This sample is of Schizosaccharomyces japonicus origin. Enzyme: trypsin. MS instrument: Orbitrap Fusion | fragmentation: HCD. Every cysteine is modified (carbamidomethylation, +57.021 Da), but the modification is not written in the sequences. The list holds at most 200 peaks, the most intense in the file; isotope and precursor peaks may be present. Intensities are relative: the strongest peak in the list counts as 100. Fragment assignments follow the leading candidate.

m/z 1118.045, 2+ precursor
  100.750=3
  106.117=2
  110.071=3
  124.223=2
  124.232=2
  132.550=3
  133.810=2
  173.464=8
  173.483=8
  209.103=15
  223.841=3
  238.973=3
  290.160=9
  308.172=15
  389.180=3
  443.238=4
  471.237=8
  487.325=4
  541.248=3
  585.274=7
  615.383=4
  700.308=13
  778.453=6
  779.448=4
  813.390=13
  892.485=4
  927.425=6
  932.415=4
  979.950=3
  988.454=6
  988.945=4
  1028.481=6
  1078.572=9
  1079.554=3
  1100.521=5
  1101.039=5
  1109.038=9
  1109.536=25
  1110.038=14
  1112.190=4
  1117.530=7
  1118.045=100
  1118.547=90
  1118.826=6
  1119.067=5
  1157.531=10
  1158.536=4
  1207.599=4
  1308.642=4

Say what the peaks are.
487.325 [y4] | 615.383 [y5 +Q] | 778.453 [y6 +Y] | 892.485 [y7 +N] | 1078.572 [y8 +W] | 1207.599 [y9 +E] | 1308.642 [y10 +T] | 209.103 [b2 +HA] | 308.172 [b3 +V] | 471.237 [b4 +Y] | 585.274 [b5 +N] | 700.308 [b6 +D] | 813.390 [b7 +I] | 927.425 [b8 +N] | 1028.481 [b9 +T] | 1157.531 [b10 +E] | 988.454 [b16 2+] | 290.160 [b3-H2O] | 979.950 [b16-NH3 2+] | 443.238 [a4] | 1109.038 [precursor-H2O 2+] | 1109.536 [precursor-NH3 2+] | 1118.045 [precursor 2+] | 110.071 [H immonium] | 1110.038 [precursor-NH3 2+ iso1] | 1118.547 [precursor 2+ iso1] | 1158.536 [b10 iso1]

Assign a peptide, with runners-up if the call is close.
HAVYNDINTEWNYQNLLK
Reliability: 0.99

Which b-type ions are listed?
b2, b3, b4, b5, b6, b7, b8, b9, b10 and b16.

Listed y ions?
y4, y5, y6, y7, y8, y9 and y10.